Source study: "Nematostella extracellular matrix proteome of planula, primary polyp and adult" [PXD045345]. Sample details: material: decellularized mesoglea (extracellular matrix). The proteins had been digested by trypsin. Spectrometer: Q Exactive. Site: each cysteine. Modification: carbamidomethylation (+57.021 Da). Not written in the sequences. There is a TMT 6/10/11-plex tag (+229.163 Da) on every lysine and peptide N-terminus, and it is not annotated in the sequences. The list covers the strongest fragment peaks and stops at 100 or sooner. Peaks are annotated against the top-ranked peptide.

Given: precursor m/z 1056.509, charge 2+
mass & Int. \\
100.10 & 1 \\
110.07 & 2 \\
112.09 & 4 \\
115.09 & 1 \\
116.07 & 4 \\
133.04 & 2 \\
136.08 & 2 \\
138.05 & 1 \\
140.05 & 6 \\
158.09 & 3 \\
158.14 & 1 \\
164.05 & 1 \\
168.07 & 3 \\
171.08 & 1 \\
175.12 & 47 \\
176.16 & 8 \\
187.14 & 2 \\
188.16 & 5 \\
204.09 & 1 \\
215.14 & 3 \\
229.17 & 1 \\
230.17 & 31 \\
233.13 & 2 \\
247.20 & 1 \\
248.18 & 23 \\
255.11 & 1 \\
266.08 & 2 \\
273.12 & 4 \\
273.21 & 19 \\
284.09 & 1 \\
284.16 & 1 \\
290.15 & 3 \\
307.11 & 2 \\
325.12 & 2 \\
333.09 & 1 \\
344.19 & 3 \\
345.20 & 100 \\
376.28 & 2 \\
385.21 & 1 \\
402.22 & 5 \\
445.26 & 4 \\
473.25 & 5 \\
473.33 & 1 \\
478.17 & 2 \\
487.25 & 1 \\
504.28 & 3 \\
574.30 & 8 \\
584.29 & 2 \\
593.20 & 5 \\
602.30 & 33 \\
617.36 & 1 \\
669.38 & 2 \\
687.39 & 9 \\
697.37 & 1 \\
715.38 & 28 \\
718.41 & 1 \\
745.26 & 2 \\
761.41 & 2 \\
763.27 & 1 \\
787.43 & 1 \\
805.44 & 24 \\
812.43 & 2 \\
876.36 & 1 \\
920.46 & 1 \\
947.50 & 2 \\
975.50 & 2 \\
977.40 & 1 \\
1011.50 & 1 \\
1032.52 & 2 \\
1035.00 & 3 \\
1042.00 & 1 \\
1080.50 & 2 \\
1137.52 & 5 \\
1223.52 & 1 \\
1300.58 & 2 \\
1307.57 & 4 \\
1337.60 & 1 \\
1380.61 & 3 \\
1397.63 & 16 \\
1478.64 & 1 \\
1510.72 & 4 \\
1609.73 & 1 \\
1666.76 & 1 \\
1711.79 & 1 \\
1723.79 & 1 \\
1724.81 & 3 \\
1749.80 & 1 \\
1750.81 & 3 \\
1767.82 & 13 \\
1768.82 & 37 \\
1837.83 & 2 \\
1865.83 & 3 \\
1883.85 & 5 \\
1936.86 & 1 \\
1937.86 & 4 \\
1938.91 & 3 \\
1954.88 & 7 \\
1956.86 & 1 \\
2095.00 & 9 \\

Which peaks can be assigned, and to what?
b1 at 345.20, y1 at 175.12, b4 at 602.30, whole tag at 230.17, b5 at 715.38, y7 at 805.44, y12 at 1397.63, y16 at 1767.82, a5 at 687.39, a4 at 574.30, b3 at 473.25, int. PYGCD at 593.20, b2 at 402.22, y10 at 1137.52, b10 at 1307.57, a3 at 445.26, y2-NH3 at 273.12, y13 at 1510.72, imm(R-NH3) at 112.09, y2 at 290.15, y1-NH3 at 158.09, y4 at 504.28, int. TL at 215.14, y12-NH3 at 1380.61, y11 at 1300.58, imm(C(cam)) at 133.04, b7 at 975.50, a7 at 947.50, int. TL-CO at 187.14, b6 at 812.43, b8 at 1032.52, imm(Y) at 136.08, b4-H2O at 584.29, int. PYGC at 478.17, y9 at 1080.50, y8 at 920.46, y6 at 718.41, y5 at 617.36, int. GCD at 333.09, y16-H2O at 1749.80, b5-H2O at 697.37, y7-H2O at 787.43, b12-NH3 at 1478.64, y4-NH3 at 487.25

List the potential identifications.
N[Deamidated]GAELPYGCDSTLTIDR, near certain

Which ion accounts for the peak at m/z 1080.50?
m/z 1080.50 corresponds to y9, i.e. the last 9 residues (CDSTLTIDR), charge 1+.

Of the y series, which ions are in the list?
y1, y2, y4, y5, y6, y7, y8, y9, y10, y11, y12, y13 and y16.

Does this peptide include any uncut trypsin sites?
Zero.

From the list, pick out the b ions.
b1, b2, b3, b4, b5, b6, b7, b8 and b10.